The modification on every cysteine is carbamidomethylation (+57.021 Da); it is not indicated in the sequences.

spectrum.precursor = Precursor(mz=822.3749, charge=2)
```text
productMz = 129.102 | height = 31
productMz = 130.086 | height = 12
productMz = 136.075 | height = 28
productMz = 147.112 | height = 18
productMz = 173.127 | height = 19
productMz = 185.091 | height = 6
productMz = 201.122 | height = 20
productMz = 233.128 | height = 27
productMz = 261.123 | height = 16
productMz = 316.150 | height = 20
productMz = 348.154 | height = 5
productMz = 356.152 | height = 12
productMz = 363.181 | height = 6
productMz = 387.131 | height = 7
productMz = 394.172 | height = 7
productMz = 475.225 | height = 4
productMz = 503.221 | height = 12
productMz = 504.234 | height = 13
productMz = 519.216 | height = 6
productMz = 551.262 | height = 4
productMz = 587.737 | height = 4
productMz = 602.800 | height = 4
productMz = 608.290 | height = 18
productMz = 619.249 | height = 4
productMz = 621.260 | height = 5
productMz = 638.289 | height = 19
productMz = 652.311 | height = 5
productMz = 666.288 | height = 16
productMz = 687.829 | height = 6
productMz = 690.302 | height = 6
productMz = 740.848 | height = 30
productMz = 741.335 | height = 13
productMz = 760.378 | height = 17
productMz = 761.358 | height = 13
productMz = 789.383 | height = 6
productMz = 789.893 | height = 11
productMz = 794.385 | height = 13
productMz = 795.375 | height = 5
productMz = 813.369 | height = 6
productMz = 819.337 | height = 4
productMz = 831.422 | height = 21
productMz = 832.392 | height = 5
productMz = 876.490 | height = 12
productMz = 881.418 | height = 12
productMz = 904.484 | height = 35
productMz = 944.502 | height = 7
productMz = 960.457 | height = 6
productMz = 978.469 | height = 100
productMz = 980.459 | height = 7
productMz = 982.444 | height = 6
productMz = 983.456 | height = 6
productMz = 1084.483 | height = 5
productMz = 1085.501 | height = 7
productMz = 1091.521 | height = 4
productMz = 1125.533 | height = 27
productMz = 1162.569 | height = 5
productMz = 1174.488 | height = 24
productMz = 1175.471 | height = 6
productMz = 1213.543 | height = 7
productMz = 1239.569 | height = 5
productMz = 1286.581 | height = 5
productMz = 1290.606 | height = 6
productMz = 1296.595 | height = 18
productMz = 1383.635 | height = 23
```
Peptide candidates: {"YPSGNFPSSVGSTTDK": 0.90}
Mods: none | Monoisotopic mass: 1642.7475 Da | Matched intensity: 57% | Cleavages seen: 12 of 15 | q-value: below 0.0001 | From protein: LanC-like protein 2 (100121604, A0A7M7QI49) | Protein positions: 308-323 | Protein's organism: Nasonia vitripennis | Stretches of unproven order: S9-V10, S12-T13, T14-D15
Assigned peaks:
```text
productMz = 129.102 | height = 31 | label = y1-H2O
productMz = 130.086 | height = 12 | label = y1-NH3
productMz = 136.075 | height = 28 | label = imm(Y)
productMz = 147.112 | height = 18 | label = y1
productMz = 173.127 | height = 19 | label = unassigned
productMz = 185.091 | height = 6 | label = int. PS
productMz = 201.122 | height = 20 | label = unassigned
productMz = 233.128 | height = 27 | label = a2
productMz = 261.123 | height = 16 | label = b2
productMz = 316.150 | height = 20 | label = unassigned
productMz = 348.154 | height = 5 | label = b3
productMz = 356.152 | height = 12 | label = int. PSGN
productMz = 363.181 | height = 6 | label = y3
productMz = 387.131 | height = 7 | label = unassigned
productMz = 394.172 | height = 7 | label = unassigned
productMz = 475.225 | height = 4 | label = unassigned
productMz = 503.221 | height = 12 | label = int. PSGNF
productMz = 504.234 | height = 13 | label = unassigned
productMz = 519.216 | height = 6 | label = b5
productMz = 551.262 | height = 4 | label = y5
productMz = 587.737 | height = 4 | label = unassigned
productMz = 602.800 | height = 4 | label = unassigned
productMz = 608.290 | height = 18 | label = y6
productMz = 619.249 | height = 4 | label = unassigned
productMz = 621.260 | height = 5 | label = unassigned
productMz = 638.289 | height = 19 | label = a6
productMz = 652.311 | height = 5 | label = unassigned
productMz = 666.288 | height = 16 | label = b6
productMz = 687.829 | height = 6 | label = unassigned
productMz = 690.302 | height = 6 | label = unassigned
productMz = 740.848 | height = 30 | label = y15 2+
productMz = 741.335 | height = 13 | label = unassigned
productMz = 760.378 | height = 17 | label = unassigned
productMz = 761.358 | height = 13 | label = unassigned
productMz = 789.383 | height = 6 | label = unassigned
productMz = 789.893 | height = 11 | label = unassigned
productMz = 794.385 | height = 13 | label = y8
productMz = 795.375 | height = 5 | label = unassigned
productMz = 813.369 | height = 6 | label = p-H2O 2+
productMz = 819.337 | height = 4 | label = unassigned
productMz = 831.422 | height = 21 | label = unassigned
productMz = 832.392 | height = 5 | label = unassigned
productMz = 876.490 | height = 12 | label = unassigned
productMz = 881.418 | height = 12 | label = y9
productMz = 904.484 | height = 35 | label = unassigned
productMz = 944.502 | height = 7 | label = unassigned
productMz = 960.457 | height = 6 | label = y10-H2O
productMz = 978.469 | height = 100 | label = y10
productMz = 980.459 | height = 7 | label = unassigned
productMz = 982.444 | height = 6 | label = unassigned
productMz = 983.456 | height = 6 | label = unassigned
productMz = 1084.483 | height = 5 | label = unassigned
productMz = 1085.501 | height = 7 | label = unassigned
productMz = 1091.521 | height = 4 | label = unassigned
productMz = 1125.533 | height = 27 | label = y11
productMz = 1162.569 | height = 5 | label = unassigned
productMz = 1174.488 | height = 24 | label = unassigned
productMz = 1175.471 | height = 6 | label = unassigned
productMz = 1213.543 | height = 7 | label = unassigned
productMz = 1239.569 | height = 5 | label = y12
productMz = 1286.581 | height = 5 | label = unassigned
productMz = 1290.606 | height = 6 | label = unassigned
productMz = 1296.595 | height = 18 | label = y13
productMz = 1383.635 | height = 23 | label = y14
```
Likely also present: VKADRDEASPYAAM[Oxidation]LAAQDVAEK/3 at m/z 822.41, with 760.378: y7; 831.422: y8; 944.502: y9; 1162.569: y11

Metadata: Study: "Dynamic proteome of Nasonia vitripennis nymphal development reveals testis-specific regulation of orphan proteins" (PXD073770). The sample material stems from Nasonia vitripennis. The sample was digested using trypsin. Measurements were performed with Q Exactive HF as the instrument.